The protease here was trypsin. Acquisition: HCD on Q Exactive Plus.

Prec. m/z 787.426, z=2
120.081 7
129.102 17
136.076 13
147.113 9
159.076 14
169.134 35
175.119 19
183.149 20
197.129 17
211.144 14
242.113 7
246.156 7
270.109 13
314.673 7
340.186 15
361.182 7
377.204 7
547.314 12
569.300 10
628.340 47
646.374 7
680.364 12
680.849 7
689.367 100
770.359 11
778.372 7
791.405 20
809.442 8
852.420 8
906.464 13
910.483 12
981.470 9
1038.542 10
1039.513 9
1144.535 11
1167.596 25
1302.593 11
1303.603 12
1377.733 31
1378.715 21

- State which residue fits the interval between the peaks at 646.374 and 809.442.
  A difference of 163.068 is observed; it matches tyrosine (Y), residue mass 163.063.

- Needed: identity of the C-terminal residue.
  Lysine, K.

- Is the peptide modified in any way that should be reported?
  Nope.

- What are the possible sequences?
  PVPLEQTYVGITEK, confident, 99%

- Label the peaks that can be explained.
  [(689.37, "y12++"), (169.13, "a2"), (1377.73, "y12"), (1167.60, "y10"), (183.15, "int. PL-CO"), (129.10, "y1-H2O"), (197.13, "b2"), (340.19, "int. PLE"), (211.14, "int. PL"), (136.08, "Y immonium"), (547.31, "y5"), (910.48, "y8"), (680.36, "y12-H2O++"), (1038.54, "y9"), (147.11, "y1"), (809.44, "y7"), (377.20, "y3"), (646.37, "y6"), (680.85, "y12-NH3++")]

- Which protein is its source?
  U5 small nuclear ribonucleoprotein 200 kDa helicase (SNRNP200, O75643), residues 682 to 695.